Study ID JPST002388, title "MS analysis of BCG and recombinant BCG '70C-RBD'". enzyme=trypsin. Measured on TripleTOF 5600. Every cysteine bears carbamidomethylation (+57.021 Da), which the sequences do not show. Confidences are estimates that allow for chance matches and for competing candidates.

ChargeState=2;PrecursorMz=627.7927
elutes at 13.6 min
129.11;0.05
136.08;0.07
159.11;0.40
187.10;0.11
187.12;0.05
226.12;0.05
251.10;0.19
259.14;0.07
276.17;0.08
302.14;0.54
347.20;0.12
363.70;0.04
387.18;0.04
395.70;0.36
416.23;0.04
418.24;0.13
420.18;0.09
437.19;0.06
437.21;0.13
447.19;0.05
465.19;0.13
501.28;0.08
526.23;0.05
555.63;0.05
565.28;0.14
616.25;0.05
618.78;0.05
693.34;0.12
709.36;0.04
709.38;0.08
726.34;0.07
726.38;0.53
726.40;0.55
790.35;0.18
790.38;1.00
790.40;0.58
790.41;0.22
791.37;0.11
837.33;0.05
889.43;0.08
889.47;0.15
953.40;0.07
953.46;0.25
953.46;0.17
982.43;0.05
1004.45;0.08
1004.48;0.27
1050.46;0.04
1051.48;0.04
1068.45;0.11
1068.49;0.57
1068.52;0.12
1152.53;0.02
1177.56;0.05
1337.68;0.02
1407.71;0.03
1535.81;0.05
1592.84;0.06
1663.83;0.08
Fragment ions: y2 at 276.17, y3 at 347.20, y4 at 418.24, y5 at 565.28, y6 at 693.34, y7 at 790.38, y7++ at 395.70, y8 at 953.46, y9 at 1068.49, b2 at 187.10, b3 at 302.14, b4 at 465.19, b7 at 837.33, y2-NH3 at 259.14, y5-CH4SO at 501.28, y7-CH4SO++ at 363.70, y7-NH3++ at 387.18, y9-CH4SO at 1004.48, y9-H2O at 1050.46, y9-NH3 at 1051.48, y9-NH3++ at 526.23, b4-H2O at 447.19, a2 at 159.11, a4 at 437.21, precursor-H2O++ at 618.78, internal PQ at 226.12, imm. Y at 136.08
Peptide: SVDYPQM[Oxidation]AATR 0.99
PTMs: oxidation on M7
Molecular formula: C52H83N15O19S
Calculated mass: 1253.5710 Da
Explained intensity: 55%